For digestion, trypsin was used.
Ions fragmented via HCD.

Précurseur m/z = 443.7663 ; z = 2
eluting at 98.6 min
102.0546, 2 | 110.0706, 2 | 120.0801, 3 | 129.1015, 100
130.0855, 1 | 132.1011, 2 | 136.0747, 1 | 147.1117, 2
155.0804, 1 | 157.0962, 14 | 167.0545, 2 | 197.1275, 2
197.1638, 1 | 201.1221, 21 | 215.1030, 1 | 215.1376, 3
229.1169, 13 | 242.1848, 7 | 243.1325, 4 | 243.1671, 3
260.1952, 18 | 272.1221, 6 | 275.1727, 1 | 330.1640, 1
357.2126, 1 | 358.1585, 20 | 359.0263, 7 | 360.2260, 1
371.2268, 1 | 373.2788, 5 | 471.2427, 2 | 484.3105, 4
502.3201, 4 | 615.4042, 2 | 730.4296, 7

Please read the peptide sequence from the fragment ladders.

Precursor: m/z 443.7663; charge: 2+; neutral mass: 885.518 Da.

y ladder as read from the C-terminus, with water plus a proton (19.018) as the base:
y1 132.1011: +113.0833 = L/I
y2 260.1952: +128.0941 = K
y3 373.2788: +113.0836 = L/I
y4 502.3201: +129.0413 = E
y5 615.4042: +113.0841 = L/I
y6 730.4296: +115.0254 = D
Subtract the last y ion from the whole peptide (MH+): 156.10 = possibly R, or G + V (order not shown)

Here is the b series, read from the N-terminus and starting from a proton (1.007):
b? 157.0962: +156.0889 = possibly R, or G + V (order not shown)
b? 272.1221: +115.0259 = D

These singly charged ions give only part of the sequence: <156.0889>DLELKL. I and L are not distinguished.

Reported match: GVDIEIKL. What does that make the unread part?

- GV: calculated 156.090, observed 156.0889
The peptide's calculated mass is 885.517 Da.

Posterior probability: 99%
Peak annotations: 102.0546 [E immonium], 129.1015 [a(2)], 132.1011 [y(1)], 157.0962 [b(2)], 201.1221 [internal DI-CO], 215.1030 [internal VD], 215.1376 [internal IE-CO], 229.1169 [internal DI], 242.1848 [y(2)-H2O], 243.1325 [internal IE], 243.1671 [y(2)-NH3], 260.1952 [y(2)], 272.1221 [b(3)], 358.1585 [internal DIE], 371.2268 [internal EIK], 373.2788 [y(3)], 471.2427 [internal DIEI], 484.3105 [y(4)-H2O], 502.3201 [y(4)], 615.4042 [y(5)], 730.4296 [y(6)]